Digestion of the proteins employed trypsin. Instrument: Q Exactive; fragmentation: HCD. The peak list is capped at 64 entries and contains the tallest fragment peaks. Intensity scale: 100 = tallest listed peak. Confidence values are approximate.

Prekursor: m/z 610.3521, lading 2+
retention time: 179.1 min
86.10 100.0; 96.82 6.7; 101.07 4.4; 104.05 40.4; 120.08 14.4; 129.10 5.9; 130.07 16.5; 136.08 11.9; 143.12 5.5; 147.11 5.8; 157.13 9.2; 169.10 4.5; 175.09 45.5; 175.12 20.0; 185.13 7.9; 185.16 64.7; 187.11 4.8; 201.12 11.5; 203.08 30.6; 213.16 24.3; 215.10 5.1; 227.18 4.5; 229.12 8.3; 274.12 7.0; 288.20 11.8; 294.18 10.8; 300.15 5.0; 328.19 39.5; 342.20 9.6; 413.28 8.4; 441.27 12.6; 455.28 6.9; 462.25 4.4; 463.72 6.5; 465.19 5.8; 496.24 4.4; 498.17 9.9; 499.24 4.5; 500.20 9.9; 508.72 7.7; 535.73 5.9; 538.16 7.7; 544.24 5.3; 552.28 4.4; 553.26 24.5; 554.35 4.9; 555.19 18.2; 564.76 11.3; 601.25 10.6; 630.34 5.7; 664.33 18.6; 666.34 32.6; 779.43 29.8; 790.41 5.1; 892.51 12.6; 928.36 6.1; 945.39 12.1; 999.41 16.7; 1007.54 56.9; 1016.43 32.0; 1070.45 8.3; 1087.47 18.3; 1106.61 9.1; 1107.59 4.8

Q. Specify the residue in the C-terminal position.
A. K = lysine.

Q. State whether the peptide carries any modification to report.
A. Nope.

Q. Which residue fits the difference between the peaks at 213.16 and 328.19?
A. The peaks are 115.03 apart, matching aspartate (D) with residue mass 115.03.

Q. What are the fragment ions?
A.
m/z 147.11: y1 +K
m/z 294.18: y2 +F
m/z 496.24: y4 +SD
m/z 553.26: y5 +G
m/z 666.34: y6 +L
m/z 779.43: y7 +L
m/z 892.51: y8 +I
m/z 1007.54: y9 +D
m/z 1106.61: y10 +V
m/z 213.16: b2 +IV
m/z 328.19: b3 +D
m/z 441.27: b4 +I
m/z 554.35: b5 +L
m/z 129.10: y1-H2O
m/z 185.16: a2
m/z 413.28: a4
m/z 187.11: int VD-CO
m/z 201.12: int DI-CO
m/z 215.10: int VD
m/z 227.18: int IL
m/z 229.12: int DI
m/z 342.20: int DIL
m/z 455.28: int DILL
m/z 86.10: Imm-L/I
m/z 120.08: Imm-F

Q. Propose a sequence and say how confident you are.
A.
1. IVDILLGSDFK: secure

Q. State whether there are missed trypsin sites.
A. The peptide contains none.

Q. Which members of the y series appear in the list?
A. y1, y2, y4, y5, y6, y7, y8, y9 and y10.